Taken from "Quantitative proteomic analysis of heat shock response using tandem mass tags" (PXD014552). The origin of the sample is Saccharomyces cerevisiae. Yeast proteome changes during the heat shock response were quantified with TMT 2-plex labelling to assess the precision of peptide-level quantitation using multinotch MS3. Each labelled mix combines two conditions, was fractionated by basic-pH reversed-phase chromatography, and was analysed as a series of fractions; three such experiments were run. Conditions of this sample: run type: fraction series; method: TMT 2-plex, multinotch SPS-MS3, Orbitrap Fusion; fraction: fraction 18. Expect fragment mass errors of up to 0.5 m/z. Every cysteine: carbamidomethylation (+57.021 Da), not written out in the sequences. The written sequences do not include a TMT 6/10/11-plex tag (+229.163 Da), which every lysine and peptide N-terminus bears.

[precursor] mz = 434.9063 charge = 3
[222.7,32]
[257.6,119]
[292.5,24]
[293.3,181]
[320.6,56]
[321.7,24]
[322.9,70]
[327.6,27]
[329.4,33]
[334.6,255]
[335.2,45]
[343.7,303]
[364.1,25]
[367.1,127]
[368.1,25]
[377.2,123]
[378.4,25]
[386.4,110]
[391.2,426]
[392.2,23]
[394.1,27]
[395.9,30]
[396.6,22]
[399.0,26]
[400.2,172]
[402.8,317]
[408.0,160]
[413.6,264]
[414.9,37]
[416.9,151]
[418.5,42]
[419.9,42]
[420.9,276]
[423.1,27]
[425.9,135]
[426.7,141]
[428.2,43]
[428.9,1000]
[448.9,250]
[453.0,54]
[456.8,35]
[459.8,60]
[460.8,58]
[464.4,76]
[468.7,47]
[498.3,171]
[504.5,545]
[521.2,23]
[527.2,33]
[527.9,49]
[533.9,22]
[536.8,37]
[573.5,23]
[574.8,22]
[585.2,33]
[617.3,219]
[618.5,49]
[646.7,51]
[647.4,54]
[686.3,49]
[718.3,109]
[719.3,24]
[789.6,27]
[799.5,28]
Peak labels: y3 +SER 391.2, y5 +II 617.3, y6 +T 718.3, y8^2+ +M[Oxidation]A 468.7, b1 +H 367.1, b2^2+ +M[Oxidation] 257.6, b3 +A 585.2, b3^2+ 293.3, b4 +T 686.3, b4^2+ 343.7, b5^2+ +I 400.2, b6^2+ +I 456.8, y7-H2O^2+ 386.4, b4-H2O^2+ 334.6, prec-H2O^3+ 428.9, b1 isotope 368.1, y3 isotope 392.2, y6 isotope 719.3
Candidate peptides:
1. HM[Oxidation]ATIISER	firm, 98%
Mods: oxidation on M2; Error: +0.5 ppm; Bonds covered: 6 of 8; Protein: Proteasome chaperone 4 (POC4, Q12245); Precursor neutral mass: 1301.697 Da; Order not fixed by the main ion series: S7-R9